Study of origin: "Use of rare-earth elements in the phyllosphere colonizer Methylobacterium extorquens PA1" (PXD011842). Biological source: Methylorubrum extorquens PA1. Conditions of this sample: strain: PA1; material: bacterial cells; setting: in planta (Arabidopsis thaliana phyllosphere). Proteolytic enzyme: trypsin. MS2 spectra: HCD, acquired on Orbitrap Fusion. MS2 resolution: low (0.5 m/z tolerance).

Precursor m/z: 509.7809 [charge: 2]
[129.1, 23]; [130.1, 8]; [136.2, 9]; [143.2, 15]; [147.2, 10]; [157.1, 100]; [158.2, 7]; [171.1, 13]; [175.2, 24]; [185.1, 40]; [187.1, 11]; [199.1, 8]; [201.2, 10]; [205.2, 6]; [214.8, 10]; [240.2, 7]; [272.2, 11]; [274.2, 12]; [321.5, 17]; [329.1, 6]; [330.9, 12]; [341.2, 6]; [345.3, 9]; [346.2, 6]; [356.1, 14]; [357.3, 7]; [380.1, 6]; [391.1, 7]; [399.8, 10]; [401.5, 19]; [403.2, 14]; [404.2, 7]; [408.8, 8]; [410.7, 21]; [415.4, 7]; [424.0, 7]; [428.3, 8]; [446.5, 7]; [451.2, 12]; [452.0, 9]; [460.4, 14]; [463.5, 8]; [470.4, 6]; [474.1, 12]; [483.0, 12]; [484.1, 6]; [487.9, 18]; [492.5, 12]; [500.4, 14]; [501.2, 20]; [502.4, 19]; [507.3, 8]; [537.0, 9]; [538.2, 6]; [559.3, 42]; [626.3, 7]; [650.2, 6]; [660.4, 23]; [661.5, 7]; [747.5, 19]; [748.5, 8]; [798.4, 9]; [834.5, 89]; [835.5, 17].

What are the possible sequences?
ALSSTGVEVR
Reliability: firm, 99%

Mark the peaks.
157.1 a_2 or y_1-H2O
834.5 y_8
559.3 y_5
185.1 b_2
175.2 y_1
660.4 y_6
747.5 y_7
502.4 y_4
835.5 y_8 isotope
460.4 b_5
403.2 y_3
274.2 y_2
330.9 y_6++
272.2 b_3
748.5 y_7 isotope
661.5 y_6 isotope
341.2 b_4-H2O

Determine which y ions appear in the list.
y1, y2, y3, y4, y5, y6, y7 and y8.

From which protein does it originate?
Uncharacterized protein (TK0001_0691, A0A2N9AJ09), residues 561 to 570; it is shared, with other genes numbering 2.

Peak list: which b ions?
b2, b3 and b5.